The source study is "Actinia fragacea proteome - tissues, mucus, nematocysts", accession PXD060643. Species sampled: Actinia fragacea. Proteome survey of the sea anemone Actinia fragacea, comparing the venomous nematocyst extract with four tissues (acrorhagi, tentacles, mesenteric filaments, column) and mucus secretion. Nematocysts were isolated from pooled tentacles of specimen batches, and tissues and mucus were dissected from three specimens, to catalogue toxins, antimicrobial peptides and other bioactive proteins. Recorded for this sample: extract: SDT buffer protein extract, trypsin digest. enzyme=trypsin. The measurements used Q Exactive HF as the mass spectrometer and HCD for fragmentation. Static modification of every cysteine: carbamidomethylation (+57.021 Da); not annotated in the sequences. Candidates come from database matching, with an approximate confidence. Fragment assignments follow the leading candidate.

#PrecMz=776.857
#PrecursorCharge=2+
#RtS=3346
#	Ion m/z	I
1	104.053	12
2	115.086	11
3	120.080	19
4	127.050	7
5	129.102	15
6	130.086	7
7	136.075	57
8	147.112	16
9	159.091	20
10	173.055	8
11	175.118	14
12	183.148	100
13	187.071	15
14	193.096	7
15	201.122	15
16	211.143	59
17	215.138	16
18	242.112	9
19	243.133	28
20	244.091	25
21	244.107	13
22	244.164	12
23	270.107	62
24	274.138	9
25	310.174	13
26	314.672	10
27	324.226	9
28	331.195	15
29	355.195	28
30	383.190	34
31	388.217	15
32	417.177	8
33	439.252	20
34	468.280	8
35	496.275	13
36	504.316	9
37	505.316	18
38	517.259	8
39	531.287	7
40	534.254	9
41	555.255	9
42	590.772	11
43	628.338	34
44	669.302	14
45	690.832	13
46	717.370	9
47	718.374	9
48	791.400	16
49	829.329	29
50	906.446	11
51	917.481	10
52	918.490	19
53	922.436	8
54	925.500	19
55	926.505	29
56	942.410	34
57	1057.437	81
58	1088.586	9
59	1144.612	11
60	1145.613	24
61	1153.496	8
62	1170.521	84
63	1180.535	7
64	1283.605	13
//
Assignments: y1 (147.112), y2 (310.174), y4 (555.255), y5 (669.302), y6 (829.329), y7 (942.410), y8 (1057.437), y9 (1170.521), y10 (1283.605), y11 2+ (690.832), b2 (173.055), b3 (270.107), b4 (383.190), b5 (496.275), y1-H2O (129.102), y1-NH3 (130.086), y9-NH3 (1153.496), a3 (242.112), a4 (355.195), a5 (468.280), int(PI-CO) (183.148), int(PI) (211.143), int(PII) (324.226), int(DPII) (439.252), Imm-M (104.053), Imm-Y (136.075)
Candidates, best first: {"GDPIIDLCNNMYK": "99%"}
PTMs: only the fixed ones | Calculated mass: 1551.7062 Da | Cleavages seen: 10 of 12 | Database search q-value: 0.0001 | Source protein: beta-N-acetylhexosaminidase (LOC116300351, A0A6P8IF06) | Location: 693-705 | Observed mass: 1551.699 Da